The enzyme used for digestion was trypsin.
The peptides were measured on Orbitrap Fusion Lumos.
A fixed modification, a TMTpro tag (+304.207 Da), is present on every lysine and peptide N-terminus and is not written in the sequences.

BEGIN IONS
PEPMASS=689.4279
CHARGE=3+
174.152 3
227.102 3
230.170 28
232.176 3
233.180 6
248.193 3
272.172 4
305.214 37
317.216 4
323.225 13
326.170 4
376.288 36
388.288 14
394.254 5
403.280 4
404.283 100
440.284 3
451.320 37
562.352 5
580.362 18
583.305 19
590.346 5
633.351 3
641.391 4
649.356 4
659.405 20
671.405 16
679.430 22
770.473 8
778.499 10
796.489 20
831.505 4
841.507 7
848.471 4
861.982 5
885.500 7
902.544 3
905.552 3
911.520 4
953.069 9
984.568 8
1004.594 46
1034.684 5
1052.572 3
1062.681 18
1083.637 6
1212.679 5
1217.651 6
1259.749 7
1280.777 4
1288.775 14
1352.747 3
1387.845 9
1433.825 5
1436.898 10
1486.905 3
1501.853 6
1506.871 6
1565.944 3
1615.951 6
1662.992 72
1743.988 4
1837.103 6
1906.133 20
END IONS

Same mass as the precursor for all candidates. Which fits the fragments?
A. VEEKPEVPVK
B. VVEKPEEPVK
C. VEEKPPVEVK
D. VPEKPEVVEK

Select D (VPEKPEVVEK).

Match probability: 0.99
Fragment annotation: 227.102 PE internal, 305.214 tag ion, 326.170 PEV internal, 376.288 a1, 404.283 b1, 451.320 y1, 562.352 y2-H2O, 580.362 y2, 641.391 PEK-H2O internal, 659.405 PEK internal, 679.430 y3, 778.499 y4, 885.500 PEKPE internal, 984.568 PEKPEV internal, 1004.594 y6, 1034.684 a4, 1062.681 b4, 1288.775 b6, 1387.845 b7, 1436.898 y7, 1486.905 b8, 1565.944 y8, 1615.951 b9, 1662.992 y9